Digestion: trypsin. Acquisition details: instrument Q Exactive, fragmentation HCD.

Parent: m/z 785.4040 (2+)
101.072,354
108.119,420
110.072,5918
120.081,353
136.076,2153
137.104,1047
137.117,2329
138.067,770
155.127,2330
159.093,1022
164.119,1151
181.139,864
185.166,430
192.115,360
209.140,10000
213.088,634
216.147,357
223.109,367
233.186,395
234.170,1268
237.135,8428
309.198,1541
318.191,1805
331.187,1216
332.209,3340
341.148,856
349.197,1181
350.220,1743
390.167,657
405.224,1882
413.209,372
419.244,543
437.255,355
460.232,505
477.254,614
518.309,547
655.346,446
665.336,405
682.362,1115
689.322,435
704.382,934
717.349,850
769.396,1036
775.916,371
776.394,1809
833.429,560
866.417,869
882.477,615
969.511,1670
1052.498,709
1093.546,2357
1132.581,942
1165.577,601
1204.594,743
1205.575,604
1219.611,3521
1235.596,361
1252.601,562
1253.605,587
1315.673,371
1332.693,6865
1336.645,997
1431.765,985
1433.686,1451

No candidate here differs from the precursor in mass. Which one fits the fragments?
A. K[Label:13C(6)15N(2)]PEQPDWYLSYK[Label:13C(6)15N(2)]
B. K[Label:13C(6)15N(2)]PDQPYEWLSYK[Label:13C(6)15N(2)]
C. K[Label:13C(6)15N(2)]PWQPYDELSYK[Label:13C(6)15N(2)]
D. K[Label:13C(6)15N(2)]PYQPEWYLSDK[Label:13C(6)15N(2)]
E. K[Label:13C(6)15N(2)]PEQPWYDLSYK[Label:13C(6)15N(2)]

It is B, K[Label:13C(6)15N(2)]PDQPYEWLSYK[Label:13C(6)15N(2)].

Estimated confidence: confident
Ion assignments: 155.13 is y1 | 318.19 is y2 | 405.22 is y3 | 518.31 is y4 | 704.38 is y5 | 833.43 is y6 | 1093.55 is y8 | 1336.65 is y10 | 1433.69 is y11 | 717.35 is y11 2+ | 234.17 is b2 | 349.20 is b3 | 477.25 is b4 | 866.42 is b7 | 1052.50 is b8 | 1165.58 is b9 | 1252.60 is b10 | 137.12 is y1-H2O | 1204.59 is y9-NH3 | 331.19 is b3-H2O | 460.23 is b4-NH3 | 1235.60 is b10-NH3 | 776.39 is precursor-H2O 2+ | 341.15 is internal-PDQ | 390.17 is internal-PYE | 101.07 is Imm-Q | 136.08 is Imm-Y | 159.09 is Imm-W | 1253.61 is b10 isotope